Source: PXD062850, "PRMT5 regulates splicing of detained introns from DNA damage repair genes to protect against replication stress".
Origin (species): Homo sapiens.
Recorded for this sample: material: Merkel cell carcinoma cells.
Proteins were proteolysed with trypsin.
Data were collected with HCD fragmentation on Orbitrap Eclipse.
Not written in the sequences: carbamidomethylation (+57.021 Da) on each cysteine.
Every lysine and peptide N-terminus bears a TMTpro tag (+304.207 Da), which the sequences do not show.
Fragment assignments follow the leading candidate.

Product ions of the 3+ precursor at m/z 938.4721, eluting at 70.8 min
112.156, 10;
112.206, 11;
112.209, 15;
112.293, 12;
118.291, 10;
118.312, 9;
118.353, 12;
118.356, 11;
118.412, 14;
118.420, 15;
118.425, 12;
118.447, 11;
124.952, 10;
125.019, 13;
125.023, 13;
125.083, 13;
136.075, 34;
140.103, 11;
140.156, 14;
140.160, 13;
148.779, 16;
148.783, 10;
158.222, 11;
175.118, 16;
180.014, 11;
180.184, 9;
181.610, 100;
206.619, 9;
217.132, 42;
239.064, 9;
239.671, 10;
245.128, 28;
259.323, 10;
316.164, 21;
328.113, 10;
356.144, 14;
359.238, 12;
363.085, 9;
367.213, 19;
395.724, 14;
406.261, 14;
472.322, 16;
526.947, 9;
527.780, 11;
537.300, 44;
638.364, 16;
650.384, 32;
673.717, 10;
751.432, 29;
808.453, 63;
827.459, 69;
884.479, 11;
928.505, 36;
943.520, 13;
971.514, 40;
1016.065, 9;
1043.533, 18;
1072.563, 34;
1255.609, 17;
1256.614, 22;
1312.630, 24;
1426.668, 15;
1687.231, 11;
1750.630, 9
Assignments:
m/z 136.075: imm Y
m/z 175.118: y1
m/z 217.132: int. PF-CO
m/z 245.128: int. PF
m/z 316.164: int. PFA
m/z 328.113: int. PDD
m/z 356.144: int. PEE
m/z 359.238: y3
m/z 406.261: b1
m/z 472.322: y4
m/z 537.300: b2
m/z 650.384: b3
m/z 751.432: b4
m/z 808.453: b5
m/z 827.459: y7
m/z 928.505: y8
m/z 943.520: a6
m/z 971.514: b6
m/z 1043.533: y9
m/z 1072.563: b7
m/z 1255.609: y11
m/z 1256.614: y11 isotope
m/z 1312.630: y12
m/z 1426.668: y13
Putative peptide: TMLTGYTPFANGPDDTPEEILAR
Conf.: secure
Could also be: n/a
Mods: only the fixed ones | Elemental formula: C118[13C]7H194N28[15N]2O41S | Theoretical neutral mass: 2812.3914 Da | Intensity explained: 55% | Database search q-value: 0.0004